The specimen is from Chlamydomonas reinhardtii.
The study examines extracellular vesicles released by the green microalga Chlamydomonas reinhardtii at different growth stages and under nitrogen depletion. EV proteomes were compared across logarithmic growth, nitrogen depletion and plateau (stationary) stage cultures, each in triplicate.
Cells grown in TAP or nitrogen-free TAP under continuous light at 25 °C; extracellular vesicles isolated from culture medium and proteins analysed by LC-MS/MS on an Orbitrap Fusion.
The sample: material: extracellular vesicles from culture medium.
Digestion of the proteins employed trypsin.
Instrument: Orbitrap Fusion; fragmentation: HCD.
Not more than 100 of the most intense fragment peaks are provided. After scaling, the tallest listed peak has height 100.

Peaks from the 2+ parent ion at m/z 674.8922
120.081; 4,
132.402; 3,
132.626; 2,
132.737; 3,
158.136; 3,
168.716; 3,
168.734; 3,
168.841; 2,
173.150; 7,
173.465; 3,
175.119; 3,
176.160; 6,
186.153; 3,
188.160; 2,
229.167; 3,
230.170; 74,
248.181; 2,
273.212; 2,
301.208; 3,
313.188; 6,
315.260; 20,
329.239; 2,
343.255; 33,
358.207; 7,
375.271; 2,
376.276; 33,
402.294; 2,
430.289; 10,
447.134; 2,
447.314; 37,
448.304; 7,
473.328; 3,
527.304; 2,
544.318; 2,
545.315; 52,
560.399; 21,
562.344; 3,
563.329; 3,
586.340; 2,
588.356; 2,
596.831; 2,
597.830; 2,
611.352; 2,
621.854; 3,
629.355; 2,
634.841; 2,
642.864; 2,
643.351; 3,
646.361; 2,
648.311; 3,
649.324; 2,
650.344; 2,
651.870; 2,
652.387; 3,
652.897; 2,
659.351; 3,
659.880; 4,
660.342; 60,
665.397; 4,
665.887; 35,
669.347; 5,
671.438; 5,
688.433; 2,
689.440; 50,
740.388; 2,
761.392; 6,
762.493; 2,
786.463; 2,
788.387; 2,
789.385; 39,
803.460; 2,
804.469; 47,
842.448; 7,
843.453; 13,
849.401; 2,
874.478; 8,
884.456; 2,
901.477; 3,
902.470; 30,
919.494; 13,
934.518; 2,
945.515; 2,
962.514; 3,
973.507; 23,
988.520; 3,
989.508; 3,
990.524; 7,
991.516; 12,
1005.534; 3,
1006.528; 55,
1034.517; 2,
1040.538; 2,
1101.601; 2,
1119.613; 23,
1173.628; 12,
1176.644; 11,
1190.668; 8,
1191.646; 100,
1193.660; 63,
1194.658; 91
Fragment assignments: 376.28 y(1), 447.31 y(2), 560.40 y(3), 689.44 y(4), 804.47 y(5), 919.49 y(6), 1006.53 y(7), 343.26 b(1), 430.29 b(2), 545.32 b(3), 660.34 b(4), 789.39 b(5), 902.47 b(6), 973.51 b(7), 671.44 y(4)-H2O, 786.46 y(5)-H2O, 901.48 y(6)-H2O, 988.52 y(7)-H2O, 989.51 y(7)-NH3, 527.30 b(3)-H2O, 884.46 b(6)-H2O, 315.26 a(1), 402.29 a(2), 761.39 a(5), 874.48 a(6), 945.52 a(7), 665.89 parent-H2O^2, 447.13 int SDDE, 230.17 cleaved tag
Possible peptides:
1) [TMT6plex]-LSDDEIAK[TMT6plex] - near certain, 99%
Modifications: a TMT 6/10/11-plex tag on the N-terminus and a TMT 6/10/11-plex tag on K8; Matched intensity: 56%; Bonds covered: 7 of 7; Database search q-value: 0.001; Observed mass: 1347.770 Da; Residues the ladder does not order: none